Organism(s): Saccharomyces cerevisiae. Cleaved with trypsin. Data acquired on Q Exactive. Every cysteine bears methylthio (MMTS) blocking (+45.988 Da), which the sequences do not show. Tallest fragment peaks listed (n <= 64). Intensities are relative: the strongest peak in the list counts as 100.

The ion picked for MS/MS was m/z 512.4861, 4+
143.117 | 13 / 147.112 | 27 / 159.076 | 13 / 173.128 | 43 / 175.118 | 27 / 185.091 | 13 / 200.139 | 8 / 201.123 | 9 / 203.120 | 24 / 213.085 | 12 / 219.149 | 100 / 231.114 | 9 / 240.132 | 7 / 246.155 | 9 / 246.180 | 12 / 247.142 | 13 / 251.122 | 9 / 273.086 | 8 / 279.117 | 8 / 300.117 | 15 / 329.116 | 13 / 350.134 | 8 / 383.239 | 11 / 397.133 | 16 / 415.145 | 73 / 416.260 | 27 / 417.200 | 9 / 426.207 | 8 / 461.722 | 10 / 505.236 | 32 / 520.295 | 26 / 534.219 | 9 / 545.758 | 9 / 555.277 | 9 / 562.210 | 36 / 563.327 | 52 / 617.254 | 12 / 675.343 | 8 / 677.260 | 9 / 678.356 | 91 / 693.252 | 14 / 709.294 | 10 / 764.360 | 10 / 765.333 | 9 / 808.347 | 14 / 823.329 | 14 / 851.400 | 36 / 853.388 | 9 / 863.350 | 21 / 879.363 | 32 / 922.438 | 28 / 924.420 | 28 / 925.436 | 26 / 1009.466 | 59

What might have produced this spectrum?
1) FVPDSDFMVSASEDHHVK | confident, 99%

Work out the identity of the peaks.
147.11 is y1, 246.18 is y2, 383.24 is y3, 520.30 is y4, 764.36 is y6, 851.40 is y7, 426.21 is y7^2, 922.44 is y8, 461.72 is y8^2, 1009.47 is y9, 505.24 is y9^2, 247.14 is b2, 808.35 is b7, 417.20 is y7-H2O^2, 545.76 is y10-H2O^2, 219.15 is a2, 300.12 is internal PDS, 350.13 is internal SDF, 415.15 is internal PDSD, 562.21 is internal PDSDF, 693.25 is internal PDSDFM

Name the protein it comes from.
Elongator complex protein 2 (ELP2, P42935), residues 67 to 84.

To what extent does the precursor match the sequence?
The computed m/z is 512.4861; the error is therefore 0.0 ppm.

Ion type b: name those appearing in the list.
b2 and b7.

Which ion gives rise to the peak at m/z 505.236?
The annotation at m/z 505.236 is y9^2, which stands for the last 9 residues (SASEDHHVK), charge 2+.